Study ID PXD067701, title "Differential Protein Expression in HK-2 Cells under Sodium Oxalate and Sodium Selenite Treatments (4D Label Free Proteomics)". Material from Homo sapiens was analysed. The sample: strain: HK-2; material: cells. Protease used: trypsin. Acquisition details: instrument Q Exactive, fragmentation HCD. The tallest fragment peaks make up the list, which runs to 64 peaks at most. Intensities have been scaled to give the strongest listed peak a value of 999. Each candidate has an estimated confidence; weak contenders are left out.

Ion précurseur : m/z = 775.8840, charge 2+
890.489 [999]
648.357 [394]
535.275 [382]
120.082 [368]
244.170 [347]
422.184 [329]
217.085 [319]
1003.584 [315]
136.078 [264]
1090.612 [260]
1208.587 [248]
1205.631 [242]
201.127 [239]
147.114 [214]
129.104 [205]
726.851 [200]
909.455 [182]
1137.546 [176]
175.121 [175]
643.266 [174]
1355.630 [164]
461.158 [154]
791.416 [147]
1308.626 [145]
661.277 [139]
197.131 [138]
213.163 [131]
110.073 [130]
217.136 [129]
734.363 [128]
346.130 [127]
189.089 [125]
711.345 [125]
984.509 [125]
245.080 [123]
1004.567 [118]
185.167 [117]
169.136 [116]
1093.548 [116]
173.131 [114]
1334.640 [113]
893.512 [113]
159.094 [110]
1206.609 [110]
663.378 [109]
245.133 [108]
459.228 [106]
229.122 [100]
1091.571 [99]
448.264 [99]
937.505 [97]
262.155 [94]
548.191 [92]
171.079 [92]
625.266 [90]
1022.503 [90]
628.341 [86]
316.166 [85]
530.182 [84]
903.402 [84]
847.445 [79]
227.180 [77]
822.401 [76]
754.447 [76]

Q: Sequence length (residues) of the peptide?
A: Number of residues: 13.

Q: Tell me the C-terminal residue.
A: The residue is arginine (R).

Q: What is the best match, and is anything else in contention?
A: {"TDEDSLIEIIC[Carbamidomethyl]SR": 0.99}

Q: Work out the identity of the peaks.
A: y1 (175.121) | a2 (189.089) | b2 (217.085) | y2 (262.155) | b3 (346.130) | y3 (422.184) | b4 (461.158) | b5-18 (530.182) | y4 (535.275) | b5 (548.191) | b6-18 (643.266) | y5 (648.357) | b6 (661.277) | y7 (890.489) | b8 (903.402) | y8 (1003.584) | y9 (1090.612) | y10 (1205.631)

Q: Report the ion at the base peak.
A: The ion at m/z 890.489 is y7, corresponding to the last 7 residues (IEIICSR), charge 1+.

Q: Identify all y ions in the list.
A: y1, y2, y3, y4, y5, y7, y8, y9 and y10.

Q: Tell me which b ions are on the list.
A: b2, b3, b4, b5, b6 and b8.